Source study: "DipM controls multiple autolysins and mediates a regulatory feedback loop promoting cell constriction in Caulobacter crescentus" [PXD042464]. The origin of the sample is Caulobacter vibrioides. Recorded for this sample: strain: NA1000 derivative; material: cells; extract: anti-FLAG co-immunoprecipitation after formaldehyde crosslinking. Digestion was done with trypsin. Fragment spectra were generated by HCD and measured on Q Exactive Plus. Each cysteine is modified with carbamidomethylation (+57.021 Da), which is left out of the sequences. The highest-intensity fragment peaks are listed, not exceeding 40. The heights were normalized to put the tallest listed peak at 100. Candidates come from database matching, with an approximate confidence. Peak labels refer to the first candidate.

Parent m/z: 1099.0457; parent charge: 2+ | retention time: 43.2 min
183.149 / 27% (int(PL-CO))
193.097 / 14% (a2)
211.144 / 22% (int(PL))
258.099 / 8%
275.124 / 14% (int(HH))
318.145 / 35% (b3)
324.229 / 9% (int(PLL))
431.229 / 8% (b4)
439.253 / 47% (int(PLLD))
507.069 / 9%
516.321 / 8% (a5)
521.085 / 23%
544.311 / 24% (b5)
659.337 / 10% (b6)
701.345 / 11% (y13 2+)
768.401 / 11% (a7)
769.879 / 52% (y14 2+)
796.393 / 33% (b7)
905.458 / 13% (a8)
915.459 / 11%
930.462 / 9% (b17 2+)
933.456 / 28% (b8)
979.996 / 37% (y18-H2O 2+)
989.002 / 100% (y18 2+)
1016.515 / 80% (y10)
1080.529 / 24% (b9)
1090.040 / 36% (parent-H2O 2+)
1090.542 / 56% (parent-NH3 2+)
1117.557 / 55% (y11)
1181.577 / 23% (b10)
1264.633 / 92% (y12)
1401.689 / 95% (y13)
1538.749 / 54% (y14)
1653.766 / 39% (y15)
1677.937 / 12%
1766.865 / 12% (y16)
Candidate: GYPLLDHHFTPRPGAAETAF
Match confidence: confident, 99%
Chemical formula: C102H145N27O28; Calculated mass: 2196.0752 Da; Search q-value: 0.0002; Taxon: Caulobacter vibrioides; Observed mass: 2196.077 Da; Termini: one end was not made by the enzyme; Order not fixed by the main ion series: G1-Y2, P11-E17, T18-F20